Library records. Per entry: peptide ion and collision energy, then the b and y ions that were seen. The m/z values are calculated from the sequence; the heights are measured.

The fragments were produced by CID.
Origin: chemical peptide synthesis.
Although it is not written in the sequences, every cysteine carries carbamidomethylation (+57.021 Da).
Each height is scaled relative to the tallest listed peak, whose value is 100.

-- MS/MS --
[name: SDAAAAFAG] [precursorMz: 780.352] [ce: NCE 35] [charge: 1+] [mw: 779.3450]
416.178|4 <b5> / 436.219|1 <y5> / 487.215|17 <b6> / 634.283|64 <b7> / 705.320|100 <b8>

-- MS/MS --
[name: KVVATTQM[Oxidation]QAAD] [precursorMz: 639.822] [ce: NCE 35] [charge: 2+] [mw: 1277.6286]
205.082|3 <y2> / 228.171|1 <b2> / 276.119|4 <y3> / 327.239|21 <b3> / 398.276|17 <b4> /
404.178|4 <y4> / 438.236|2 <b8²⁺> / 499.324|36 <b5> / 502.266|5 <b9²⁺> / 537.784|61 <b10²⁺> /
551.213|16 <y5> / 573.303|100 <b11²⁺> / 600.372|10 <b6> / 679.272|7 <y6> / 728.430|11 <b7> /
780.319|25 <y7> / 875.466|12 <b8> / 881.367|18 <y8> / 952.404|41 <y9> / 1003.524|8 <b9> /
1051.472|10 <y10> / 1074.561|11 <b10>

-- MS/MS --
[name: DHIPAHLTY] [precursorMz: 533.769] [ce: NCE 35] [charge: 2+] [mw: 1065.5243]
182.081|6 <y1> / 253.093|63 <b2> / 283.129|21 <y2> / 336.167|25 <b6²⁺> / 366.177|89 <b3> /
392.709|31 <b7²⁺> / 396.213|4 <y3> / 443.233|98 <b8²⁺> / 476.256|12 <y8²⁺> / 604.309|1 <y5> /
671.326|16 <b6> / 701.362|100 <y6> / 784.410|27 <b7> / 814.446|31 <y7> / 885.458|5 <b8>

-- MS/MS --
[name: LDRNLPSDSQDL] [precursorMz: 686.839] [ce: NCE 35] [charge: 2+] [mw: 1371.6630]
247.129|2 <y2> / 375.187|2 <y3> / 385.219|2 <b3> / 456.233|2 <b8²⁺> / 462.219|6 <y4> /
499.262|6 <b4> / 563.778|9 <b10²⁺> / 572.783|2 <y10²⁺> / 577.246|4 <y5> / 612.346|100 <b5> /
621.291|29 <b11²⁺> / 630.297|18 <y11²⁺> / 664.278|9 <y6> / 709.399|6 <b6> / 761.331|70 <y7> /
796.431|9 <b7> / 874.415|3 <y8> / 911.458|18 <b8> / 988.458|1 <y9> / 998.490|6 <b9> /
1126.549|8 <b10>

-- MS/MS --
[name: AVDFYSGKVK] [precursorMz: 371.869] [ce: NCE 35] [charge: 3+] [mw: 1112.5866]
171.113|12 <b2> / 286.140|2 <b3> / 341.200|1 <y6²⁺> / 414.734|7 <y7²⁺> / 472.248|100 <y8²⁺> /
518.330|2 <y5> / 521.782|4 <y9²⁺> / 681.393|2 <y6>

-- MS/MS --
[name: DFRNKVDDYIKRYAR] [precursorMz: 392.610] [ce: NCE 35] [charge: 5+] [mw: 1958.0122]
269.505|2 <y6³⁺> / 283.164|2 <y4²⁺> / 323.859|100 <y7³⁺> / 331.174|1 <b5²⁺> / 347.211|30 <y5²⁺> /
362.201|24 <y8³⁺> / 380.709|10 <b6²⁺> / 400.544|10 <y9³⁺> / 403.753|22 <y6²⁺> / 409.219|2 <y3> /
419.204|1 <b3> / 433.567|18 <y10³⁺> / 438.222|14 <b7²⁺> / 476.265|2 <y11³⁺> / 485.285|7 <y7²⁺> /
495.736|22 <b8²⁺> / 533.247|2 <b4> / 542.799|7 <y8²⁺> / 577.267|4 <b9²⁺> / 600.312|11 <y9²⁺> /
661.342|1 <b5>

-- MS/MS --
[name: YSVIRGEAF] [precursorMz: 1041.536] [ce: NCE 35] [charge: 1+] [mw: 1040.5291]
350.171|4 <b3> / 463.255|5 <b4> / 579.289|12 <y5> / 619.356|56 <b5> / 676.378|10 <b6> /
692.373|7 <y6> / 791.441|7 <y7> / 805.420|100 <b7> / 876.457|46 <b8> / 878.473|4 <y8>

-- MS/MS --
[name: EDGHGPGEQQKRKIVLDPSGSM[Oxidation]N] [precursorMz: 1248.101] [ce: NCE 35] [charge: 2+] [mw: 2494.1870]
608.234|100 <y6> / 723.261|7 <y7> / 724.355|1 <b13²⁺> / 779.295|3 <b8> / 836.345|3 <y8> /
907.354|1 <b9> / 935.414|8 <y9> / 944.487|15 <b17²⁺> / 1000.515|2 <y18²⁺> / 1029.026|8 <y19²⁺> /
1035.413|3 <b10> / 1036.530|2 <b19²⁺> / 1048.498|1 <y10> / 1065.040|3 <b20²⁺> / 1097.555|2 <y20²⁺> /
1108.556|10 <b21²⁺> / 1126.066|97 <y21²⁺> / 1163.508|2 <b11> / 1176.593|2 <y11> / 1182.074|5 <b22²⁺> /
1183.579|10 <y22²⁺> / 1332.694|2 <y12> / 1447.704|2 <b13> / 1460.789|2 <y13> / 1560.788|4 <b14> /
1659.856|5 <b15> / 1716.906|1 <y15> / 1772.940|6 <b16> / 1887.967|86 <b17>

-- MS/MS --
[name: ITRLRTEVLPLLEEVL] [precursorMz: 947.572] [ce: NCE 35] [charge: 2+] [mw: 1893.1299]
371.240|2 <b3> / 485.296|2 <b8²⁺> / 541.838|4 <b9²⁺> / 590.364|5 <b10²⁺> / 640.425|2 <b5> /
646.906|7 <b11²⁺> / 703.448|7 <b12²⁺> / 767.969|53 <b13²⁺> / 812.476|31 <y7> / 832.491|100 <b14²⁺> /
840.506|4 <y14²⁺> / 870.516|4 <b7> / 882.025|33 <b15²⁺> / 891.030|54 <y15²⁺> / 925.560|19 <y8> /
969.584|2 <b8> / 1082.668|9 <b9> / 1523.904|3 <y13>

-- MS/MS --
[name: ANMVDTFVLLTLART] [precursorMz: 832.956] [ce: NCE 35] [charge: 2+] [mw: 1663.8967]
317.128|2 <b3> / 347.204|5 <y3> / 416.196|2 <b4> / 443.790|1 <y8²⁺> / 460.288|6 <y4> /
531.223|3 <b5> / 561.336|21 <y5> / 567.848|2 <y10²⁺> / 674.420|12 <y6> / 674.895|4 <y12²⁺> /
740.416|6 <y13²⁺> / 773.427|100 <b14²⁺> / 779.339|10 <b7> / 787.504|8 <y7> / 797.437|5 <y14²⁺> /
878.408|1 <b8> / 886.572|5 <y8> / 991.492|2 <b9> / 1033.641|4 <y9> / 1104.576|10 <b10> /
1134.688|2 <y10> / 1205.623|5 <b11> / 1249.715|9 <y11> / 1318.708|1 <b12> / 1348.783|4 <y12> /
1389.745|7 <b13>

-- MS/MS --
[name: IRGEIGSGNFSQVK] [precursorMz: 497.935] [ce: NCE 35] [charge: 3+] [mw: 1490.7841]
147.113|9 <y1> / 246.181|14 <y2> / 304.674|11 <y5²⁺> / 313.685|6 <b6²⁺> / 357.201|23 <b7²⁺> /
361.695|20 <y6²⁺> / 374.240|11 <y3> / 385.711|11 <b8²⁺> / 390.206|23 <y7²⁺> / 433.722|74 <y8²⁺> /
442.733|51 <b9²⁺> / 456.257|11 <b4> / 461.272|100 <y4> / 462.233|40 <y9²⁺> / 516.267|40 <b10²⁺> /
559.783|9 <b11²⁺> / 569.341|26 <b5> / 608.340|100 <y5> / 623.812|23 <b12²⁺> / 626.362|23 <b6> /
673.347|49 <b13²⁺> / 713.394|20 <b7> / 722.383|31 <y6> / 770.416|9 <b8> / 779.405|17 <y7> /
866.437|9 <y8> / 884.458|6 <b9>

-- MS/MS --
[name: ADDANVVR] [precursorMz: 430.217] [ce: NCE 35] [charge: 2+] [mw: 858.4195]
175.119|26 <y1> / 187.071|14 <b2> / 274.187|33 <y2> / 302.098|32 <b3> / 337.185|6 <y6²⁺> /
373.256|50 <y3> / 394.698|10 <y7²⁺> / 487.299|67 <y4> / 558.336|100 <y5> / 586.247|8 <b6> /
673.363|71 <y6> / 685.315|7 <b7>

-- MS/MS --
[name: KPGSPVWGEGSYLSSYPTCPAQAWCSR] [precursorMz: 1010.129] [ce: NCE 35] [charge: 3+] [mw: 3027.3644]
370.208|2 <b4> / 422.182|9 <y3> / 439.701|2 <y7²⁺> / 488.227|3 <y8²⁺> / 566.330|3 <b6> /
568.242|14 <y9²⁺> / 608.261|14 <y4> / 667.292|80 <y11²⁺> / 679.298|22 <y5> / 679.841|11 <b13²⁺> /
723.357|1 <b14²⁺> / 748.824|26 <y12²⁺> / 752.409|4 <b7> / 766.873|4 <b15²⁺> / 792.340|6 <y13²⁺> /
807.357|8 <y6> / 809.430|3 <b8> / 835.856|4 <y14²⁺> / 848.404|28 <b16²⁺> / 878.394|5 <y7> /
892.398|4 <y15²⁺> / 896.931|5 <b17²⁺> / 938.473|7 <b9> / 973.930|2 <y16²⁺> / 975.447|56 <y8> /
995.495|2 <b10> / 1027.470|8 <b19²⁺> / 1082.526|2 <b11> / 1110.478|2 <y19²⁺> / 1111.515|5 <b21²⁺> /
1135.477|11 <y9> / 1138.989|4 <y20²⁺> / 1175.544|17 <b22²⁺> / 1211.063|13 <b23²⁺> / 1232.028|7 <y21²⁺> /
1236.525|5 <y10> / 1245.590|4 <b12> / 1304.102|9 <b24²⁺> / 1330.089|2 <y23²⁺> / 1333.578|100 <y11> /
1358.674|8 <b13> / 1373.605|2 <y24²⁺> / 1384.118|4 <b25²⁺> / 1402.116|2 <y25²⁺> / 1427.634|4 <b26²⁺> /
1445.706|5 <b14> / 1496.641|5 <y12> / 1532.738|6 <b15> / 1583.673|3 <y13> / 1670.705|3 <y14> /
1695.801|24 <b16> / 1893.902|1 <b18>